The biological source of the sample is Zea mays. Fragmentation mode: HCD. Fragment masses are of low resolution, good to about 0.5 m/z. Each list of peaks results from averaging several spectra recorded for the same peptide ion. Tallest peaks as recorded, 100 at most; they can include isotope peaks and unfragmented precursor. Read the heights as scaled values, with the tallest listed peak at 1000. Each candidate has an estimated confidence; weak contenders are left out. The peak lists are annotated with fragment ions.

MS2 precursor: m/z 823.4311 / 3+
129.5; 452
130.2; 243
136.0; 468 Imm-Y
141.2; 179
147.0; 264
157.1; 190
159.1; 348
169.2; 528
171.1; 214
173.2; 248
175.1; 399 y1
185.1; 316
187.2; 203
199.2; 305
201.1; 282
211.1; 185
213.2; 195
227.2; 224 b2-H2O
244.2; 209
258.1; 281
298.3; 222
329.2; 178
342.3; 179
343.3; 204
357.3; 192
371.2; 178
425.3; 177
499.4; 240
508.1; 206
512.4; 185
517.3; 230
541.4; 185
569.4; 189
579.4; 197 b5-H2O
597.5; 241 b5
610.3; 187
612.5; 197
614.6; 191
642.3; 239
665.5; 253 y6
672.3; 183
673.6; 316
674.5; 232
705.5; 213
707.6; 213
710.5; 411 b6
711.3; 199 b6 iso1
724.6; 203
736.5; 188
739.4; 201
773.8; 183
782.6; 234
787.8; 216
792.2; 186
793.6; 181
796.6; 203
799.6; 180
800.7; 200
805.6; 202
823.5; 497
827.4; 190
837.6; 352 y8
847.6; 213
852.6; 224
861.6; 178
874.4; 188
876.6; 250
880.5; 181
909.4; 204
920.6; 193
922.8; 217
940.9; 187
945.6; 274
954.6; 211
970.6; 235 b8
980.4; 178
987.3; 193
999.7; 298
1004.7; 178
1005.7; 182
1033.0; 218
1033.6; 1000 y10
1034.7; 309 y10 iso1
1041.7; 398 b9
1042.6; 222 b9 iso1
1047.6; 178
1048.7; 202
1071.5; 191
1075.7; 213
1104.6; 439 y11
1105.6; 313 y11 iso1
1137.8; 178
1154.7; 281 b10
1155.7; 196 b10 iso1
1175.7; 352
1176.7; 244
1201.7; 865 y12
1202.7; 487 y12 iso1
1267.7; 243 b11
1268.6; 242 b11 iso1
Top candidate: LMNTHLPYALLPAPVTATATGC(cam)R
Conf.: confident, 99%
Modified residues: carbamidomethylation on C22 | Molecular formula: C109H178N30O31S2 | Theoretical neutral mass: 2467.2716 Da | Explained intensity: 31% | Cleavages seen: 11 of 22 | Stretches of unproven order: L1-H5, P7-Y8, P14-V15, T16-A17, T18-C22